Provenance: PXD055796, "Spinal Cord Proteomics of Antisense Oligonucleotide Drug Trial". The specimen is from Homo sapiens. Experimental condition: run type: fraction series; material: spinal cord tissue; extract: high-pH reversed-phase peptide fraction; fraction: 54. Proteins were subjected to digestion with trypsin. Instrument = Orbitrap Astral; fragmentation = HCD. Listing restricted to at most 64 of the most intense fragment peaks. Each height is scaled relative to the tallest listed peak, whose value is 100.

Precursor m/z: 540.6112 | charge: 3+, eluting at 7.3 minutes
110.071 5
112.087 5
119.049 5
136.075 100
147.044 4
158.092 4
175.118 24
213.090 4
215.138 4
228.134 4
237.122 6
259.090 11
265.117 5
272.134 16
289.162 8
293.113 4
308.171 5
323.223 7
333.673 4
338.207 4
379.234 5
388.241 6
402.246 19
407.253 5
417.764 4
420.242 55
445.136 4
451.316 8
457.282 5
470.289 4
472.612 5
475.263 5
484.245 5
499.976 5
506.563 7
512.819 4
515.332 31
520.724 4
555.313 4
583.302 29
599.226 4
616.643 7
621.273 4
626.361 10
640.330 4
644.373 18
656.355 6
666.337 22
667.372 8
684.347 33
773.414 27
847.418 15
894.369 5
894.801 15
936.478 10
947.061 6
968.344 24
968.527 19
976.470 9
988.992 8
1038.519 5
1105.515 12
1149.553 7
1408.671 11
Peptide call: [TMTpro]-DYTYEELLNR 99%
Molecular formula: C66[13C]7H111N15[15N]2O24 | Error: -2.8 ppm | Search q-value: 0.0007 | From protein: Eukaryotic translation initiation factor 2 subunit 2 (EIF2S2, P20042) | Organism: Homo sapiens | Neutral mass: 1618.812 Da
Annotation:
110.071 5 n/a
112.087 5 immonium R-NH3
119.049 5 n/a
136.075 100 immonium Y
147.044 4 n/a
158.092 4 y1-NH3
175.118 24 y1
213.090 4 n/a
215.138 4 n/a
228.134 4 int LN
237.122 6 int YT-CO
259.090 11 int EE
265.117 5 int YT
272.134 16 y2-NH3
289.162 8 y2
293.113 4 int YE
308.171 5 n/a
323.223 7 n/a
333.673 4 n/a
338.207 4 n/a
379.234 5 n/a
388.241 6 n/a
402.246 19 y3
407.253 5 n/a
417.764 4 n/a
420.242 55 b1
445.136 4 n/a
451.316 8 n/a
457.282 5 n/a
470.289 4 n/a
472.612 5 n/a
475.263 5 n/a
484.245 5 n/a
499.976 5 n/a
506.563 7 n/a
512.819 4 n/a
515.332 31 y4
520.724 4 n/a
555.313 4 a2
583.302 29 b2
599.226 4 n/a
616.643 7 n/a
621.273 4 n/a
626.361 10 y5-H2O
640.330 4 n/a
644.373 18 y5
656.355 6 a3
666.337 22 b3-H2O
667.372 8 n/a
684.347 33 b3
773.414 27 y6
847.418 15 b4
894.369 5 n/a
894.801 15 n/a
936.478 10 y7
947.061 6 n/a
968.344 24 n/a
968.527 19 n/a
976.470 9 b5
988.992 8 n/a
1038.519 5 n/a
1105.515 12 b6
1149.553 7 n/a
1408.671 11 n/a